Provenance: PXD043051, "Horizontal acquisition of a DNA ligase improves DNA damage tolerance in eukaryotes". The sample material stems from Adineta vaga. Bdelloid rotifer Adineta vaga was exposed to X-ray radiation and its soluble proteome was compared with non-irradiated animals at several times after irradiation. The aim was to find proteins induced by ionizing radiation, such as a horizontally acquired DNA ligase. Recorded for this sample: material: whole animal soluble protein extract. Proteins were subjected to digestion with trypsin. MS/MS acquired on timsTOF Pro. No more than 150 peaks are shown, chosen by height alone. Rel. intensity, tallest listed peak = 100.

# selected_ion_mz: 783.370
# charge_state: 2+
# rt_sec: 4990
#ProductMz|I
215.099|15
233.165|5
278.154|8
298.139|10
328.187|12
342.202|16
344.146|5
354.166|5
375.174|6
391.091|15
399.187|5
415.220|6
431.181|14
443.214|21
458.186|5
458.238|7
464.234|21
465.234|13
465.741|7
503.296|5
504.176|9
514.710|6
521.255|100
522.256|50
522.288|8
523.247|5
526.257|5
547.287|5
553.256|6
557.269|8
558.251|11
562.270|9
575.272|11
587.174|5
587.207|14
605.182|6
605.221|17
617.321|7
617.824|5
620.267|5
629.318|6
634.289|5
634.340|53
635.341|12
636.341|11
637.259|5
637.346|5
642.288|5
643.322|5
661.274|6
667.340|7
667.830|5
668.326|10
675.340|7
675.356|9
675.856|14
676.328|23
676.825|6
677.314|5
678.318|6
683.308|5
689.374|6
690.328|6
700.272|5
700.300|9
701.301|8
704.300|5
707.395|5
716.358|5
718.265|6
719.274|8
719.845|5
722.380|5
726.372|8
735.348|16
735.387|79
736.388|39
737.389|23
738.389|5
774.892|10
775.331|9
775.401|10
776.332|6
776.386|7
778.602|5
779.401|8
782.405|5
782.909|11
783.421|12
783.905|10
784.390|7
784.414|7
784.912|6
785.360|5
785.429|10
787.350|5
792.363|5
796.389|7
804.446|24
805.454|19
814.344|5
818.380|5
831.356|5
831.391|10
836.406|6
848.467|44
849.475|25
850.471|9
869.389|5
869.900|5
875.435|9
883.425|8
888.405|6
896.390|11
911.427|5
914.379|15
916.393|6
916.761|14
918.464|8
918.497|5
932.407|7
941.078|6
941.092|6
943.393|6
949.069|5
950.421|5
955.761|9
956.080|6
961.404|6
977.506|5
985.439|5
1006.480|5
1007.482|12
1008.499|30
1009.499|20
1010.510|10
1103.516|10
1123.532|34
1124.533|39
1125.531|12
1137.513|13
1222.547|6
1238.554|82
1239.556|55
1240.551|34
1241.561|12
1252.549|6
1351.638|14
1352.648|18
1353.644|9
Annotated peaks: 278.15 (y2), 464.23 (y3), 521.26 (y4), 634.34 (y5), 735.39 (y6), 848.47 (y7), 1008.50 (y8), 1123.53 (y9), 562.27 (y9^2+), 1238.55 (y10), 1351.64 (y11), 676.33 (y11^2+), 328.19 (b3), 443.21 (b4), 718.27 (b6), 831.36 (b7), 932.41 (b8), 617.32 (y5-NH3), 553.26 (y9-H2O^2+), 700.27 (b6-H2O), 415.22 (a4), 344.15 (IDD internal), 391.09 (DDC[Carbamidomethyl] internal), 458.24 (TIGW internal), 504.18 (IDDC[Carbamidomethyl] internal), 465.23 (y3 isotope), 522.26 (y4 isotope), 635.34 (y5 isotope), 676.83 (y11^2+ isotope), 736.39 (y6 isotope), 737.39 (y6 2nd isotope), 738.39 (y6 3rd isotope), 849.48 (y7 isotope), 850.47 (y7 2nd isotope), 1009.50 (y8 isotope), 1010.51 (y8 2nd isotope), 1124.53 (y9 isotope), 1125.53 (y9 2nd isotope), 1239.56 (y10 isotope), 1240.55 (y10 2nd isotope), 1241.56 (y10 3rd isotope), 1352.65 (y11 isotope), 1353.64 (y11 2nd isotope)
Peptide candidates:
1) DVIDDC[Carbamidomethyl]LTIGWMK 99%
Calculated monoisotopic mass: 1564.7266 Da | Explained intensity: 55% | Bonds covered: 10 of 12 | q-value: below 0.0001 | Precursor neutral mass: 1564.725 Da